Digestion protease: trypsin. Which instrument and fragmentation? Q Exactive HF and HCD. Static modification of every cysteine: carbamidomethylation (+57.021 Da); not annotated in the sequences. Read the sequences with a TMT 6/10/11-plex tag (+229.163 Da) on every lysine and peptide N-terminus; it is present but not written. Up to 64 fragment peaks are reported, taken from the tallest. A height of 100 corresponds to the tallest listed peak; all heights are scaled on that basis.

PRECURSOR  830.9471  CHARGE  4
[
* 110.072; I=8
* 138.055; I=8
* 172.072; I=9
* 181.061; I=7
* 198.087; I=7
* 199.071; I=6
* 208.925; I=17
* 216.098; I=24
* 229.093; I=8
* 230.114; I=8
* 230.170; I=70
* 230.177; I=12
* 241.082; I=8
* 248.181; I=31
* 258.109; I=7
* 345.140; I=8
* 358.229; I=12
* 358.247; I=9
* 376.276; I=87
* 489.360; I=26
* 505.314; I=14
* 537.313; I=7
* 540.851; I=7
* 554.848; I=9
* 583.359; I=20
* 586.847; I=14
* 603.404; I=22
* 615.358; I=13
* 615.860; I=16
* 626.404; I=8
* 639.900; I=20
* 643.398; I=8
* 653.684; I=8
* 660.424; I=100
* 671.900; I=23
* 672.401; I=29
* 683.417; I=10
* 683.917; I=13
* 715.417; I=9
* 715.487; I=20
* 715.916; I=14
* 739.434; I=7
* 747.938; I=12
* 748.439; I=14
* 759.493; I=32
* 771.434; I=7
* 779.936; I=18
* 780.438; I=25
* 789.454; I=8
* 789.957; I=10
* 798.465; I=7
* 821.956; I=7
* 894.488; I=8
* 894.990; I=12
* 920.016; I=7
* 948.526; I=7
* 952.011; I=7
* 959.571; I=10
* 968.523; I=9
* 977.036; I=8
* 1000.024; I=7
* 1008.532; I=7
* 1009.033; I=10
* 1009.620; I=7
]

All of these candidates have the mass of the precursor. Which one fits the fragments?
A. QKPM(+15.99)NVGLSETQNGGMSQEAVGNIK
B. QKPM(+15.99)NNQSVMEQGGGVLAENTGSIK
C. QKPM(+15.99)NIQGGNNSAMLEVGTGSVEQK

QKPM(+15.99)NVGLSETQNGGMSQEAVGNIK, listed as A. b and y ions matched in the spectrum: 17 for A, 8 for B and 6 for C.

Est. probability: 0.99
Ions assigned: internal-NG at 172.072, internal-SQ-H2O at 198.087, internal-SQ at 216.098, internal-NGG at 229.093, internal-TQ at 230.114, cleaved tag at 230.170, internal-QE at 258.109, internal-SQE at 345.140, b1 at 358.229, b2++ at 358.247, y1 at 376.276, y2 at 489.360, b5++ at 537.313, b6++ at 586.847, y3 at 603.404, b7++ at 615.358, b7++ M+1 at 615.860, y4-NH3 at 643.398, y4 at 660.424, b8++ at 671.900, b8++ M+1 at 672.401, b9++ at 715.417, b2 at 715.487, b9++ M+1 at 715.916, y5 at 759.493, b10++ at 779.936, b10++ M+1 at 780.438, b12++ at 894.488, b12++ M+1 at 894.990, b4 at 959.571, b15-NH3++ at 1000.024, b15++ at 1008.532, b15++ M+1 at 1009.033, b5-CH4SO at 1009.620